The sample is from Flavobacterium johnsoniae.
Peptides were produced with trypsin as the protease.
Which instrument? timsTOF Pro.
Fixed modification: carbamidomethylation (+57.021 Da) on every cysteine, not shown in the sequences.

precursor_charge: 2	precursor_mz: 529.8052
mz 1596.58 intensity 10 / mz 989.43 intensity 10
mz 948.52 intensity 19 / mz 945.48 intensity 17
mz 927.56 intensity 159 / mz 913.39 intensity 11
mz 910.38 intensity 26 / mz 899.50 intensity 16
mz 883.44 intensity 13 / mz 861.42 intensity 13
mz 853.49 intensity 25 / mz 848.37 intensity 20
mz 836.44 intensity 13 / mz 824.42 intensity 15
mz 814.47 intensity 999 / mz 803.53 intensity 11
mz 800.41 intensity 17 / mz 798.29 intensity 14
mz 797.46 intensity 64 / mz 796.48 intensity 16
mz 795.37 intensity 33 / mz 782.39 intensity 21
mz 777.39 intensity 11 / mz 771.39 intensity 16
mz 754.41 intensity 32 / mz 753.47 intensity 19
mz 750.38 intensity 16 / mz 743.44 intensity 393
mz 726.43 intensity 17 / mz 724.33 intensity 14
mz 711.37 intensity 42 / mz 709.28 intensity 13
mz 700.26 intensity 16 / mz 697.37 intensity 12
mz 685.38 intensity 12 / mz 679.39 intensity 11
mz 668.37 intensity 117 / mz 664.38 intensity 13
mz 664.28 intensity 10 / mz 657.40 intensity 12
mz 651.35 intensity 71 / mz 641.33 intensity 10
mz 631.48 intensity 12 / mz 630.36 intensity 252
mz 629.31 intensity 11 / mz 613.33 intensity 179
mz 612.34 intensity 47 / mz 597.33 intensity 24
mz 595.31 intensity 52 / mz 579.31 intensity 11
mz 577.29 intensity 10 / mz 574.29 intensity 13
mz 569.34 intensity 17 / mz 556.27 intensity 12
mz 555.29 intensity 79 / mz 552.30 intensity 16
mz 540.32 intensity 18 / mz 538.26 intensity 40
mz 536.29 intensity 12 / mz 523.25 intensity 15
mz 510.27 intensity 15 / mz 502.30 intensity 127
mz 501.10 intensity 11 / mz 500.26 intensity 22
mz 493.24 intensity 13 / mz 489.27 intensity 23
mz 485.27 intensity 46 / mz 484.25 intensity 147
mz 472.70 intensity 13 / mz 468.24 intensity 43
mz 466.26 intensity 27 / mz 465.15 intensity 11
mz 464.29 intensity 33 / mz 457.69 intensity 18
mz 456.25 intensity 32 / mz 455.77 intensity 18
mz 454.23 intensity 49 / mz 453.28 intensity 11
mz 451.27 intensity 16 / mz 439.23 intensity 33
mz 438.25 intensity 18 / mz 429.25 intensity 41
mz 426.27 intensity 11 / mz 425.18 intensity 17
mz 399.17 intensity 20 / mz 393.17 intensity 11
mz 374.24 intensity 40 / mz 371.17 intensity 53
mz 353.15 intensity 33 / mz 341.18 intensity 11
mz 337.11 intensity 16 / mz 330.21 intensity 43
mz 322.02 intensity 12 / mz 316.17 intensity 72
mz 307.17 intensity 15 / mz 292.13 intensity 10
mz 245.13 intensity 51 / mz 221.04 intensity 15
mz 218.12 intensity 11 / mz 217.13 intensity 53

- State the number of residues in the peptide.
  Length: 9 residues.

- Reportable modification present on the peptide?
  No, nothing to report.

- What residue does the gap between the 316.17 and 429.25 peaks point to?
  The match is leucine or isoleucine (L/I): gap 113.08, residue mass 113.08.

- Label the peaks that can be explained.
  a2 at 217.13, b2 at 245.13, y5-NH3²⁺ at 307.17, b3 at 316.17, b4 at 429.25, y8-NH3²⁺ at 455.77, internal ILDN at 456.25, y8²⁺ at 464.29, y5-H2O at 612.34, y5-NH3 at 613.33, y5 at 630.36, y6 at 743.44, y7-NH3 at 797.46, y7 at 814.47, y8 at 927.56

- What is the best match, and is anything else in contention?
  MIAILDNLR
P(correct): 0.99